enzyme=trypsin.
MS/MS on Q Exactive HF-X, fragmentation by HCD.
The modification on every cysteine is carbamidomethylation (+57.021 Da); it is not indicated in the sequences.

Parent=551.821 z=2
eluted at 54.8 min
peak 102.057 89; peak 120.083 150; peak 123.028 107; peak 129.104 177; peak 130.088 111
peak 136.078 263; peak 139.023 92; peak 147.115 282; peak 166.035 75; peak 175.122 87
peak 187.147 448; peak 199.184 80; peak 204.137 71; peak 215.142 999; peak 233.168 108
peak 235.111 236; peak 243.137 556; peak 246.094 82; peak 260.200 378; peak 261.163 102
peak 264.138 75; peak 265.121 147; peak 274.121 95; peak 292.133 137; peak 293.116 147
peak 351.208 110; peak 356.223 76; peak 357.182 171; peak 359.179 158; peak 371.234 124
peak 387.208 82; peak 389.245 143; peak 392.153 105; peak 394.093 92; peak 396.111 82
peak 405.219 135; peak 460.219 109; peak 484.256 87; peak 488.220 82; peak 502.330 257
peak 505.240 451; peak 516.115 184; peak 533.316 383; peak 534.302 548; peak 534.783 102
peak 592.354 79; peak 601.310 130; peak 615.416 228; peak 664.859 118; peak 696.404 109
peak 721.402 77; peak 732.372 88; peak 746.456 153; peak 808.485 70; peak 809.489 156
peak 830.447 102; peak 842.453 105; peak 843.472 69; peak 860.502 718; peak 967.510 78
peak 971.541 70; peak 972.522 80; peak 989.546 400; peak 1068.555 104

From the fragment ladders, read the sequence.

The precursor at m/z 551.821, charge 2+, has a neutral mass of 1101.627 Da.

The y ions, taken from the C-terminus, build up from water plus a proton (19.018):
y1 147.115: +128.097 = K
y2 260.200: +113.085 = L/I
y3 389.245: +129.045 = E
y4 502.330: +113.085 = L/I
y5 615.416: +113.086 = L/I
y6 746.456: +131.040 = M
y7 860.502: +114.046 = N
y8 989.546: +129.044 = E
Whole peptide (MH+) minus the last y ion: 113.09 = L/I

The b series is read from the N-terminus and starts from a proton (1.007):
b2 243.137: +242.130 = a gap (could be E + L/I, or K + N, in either order)
b3 357.182: +114.045 = N
b4 488.220: +131.038 = M
b5 601.310: +113.090 = L/I

For the matched peptide, IENMLLELK, the calculated mass is 1101.610 Da. The ladders do not distinguish L from I.

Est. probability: 99%
What each peak is: {"102.057": "imm E", "129.104": "y1-H2O", "130.088": "y1-NH3", "147.115": "y1", "215.142": "a2", "243.137": "b2", "246.094": "internal NM", "260.200": "y2", "356.223": "internal LLE", "357.182": "b3", "359.179": "internal NML", "371.234": "y3-H2O", "389.245": "y3", "488.220": "b4", "502.330": "y4", "601.310": "b5", "615.416": "y5", "746.456": "y6", "843.472": "y7-NH3", "860.502": "y7", "971.541": "y8-H2O", "972.522": "y8-NH3", "989.546": "y8"}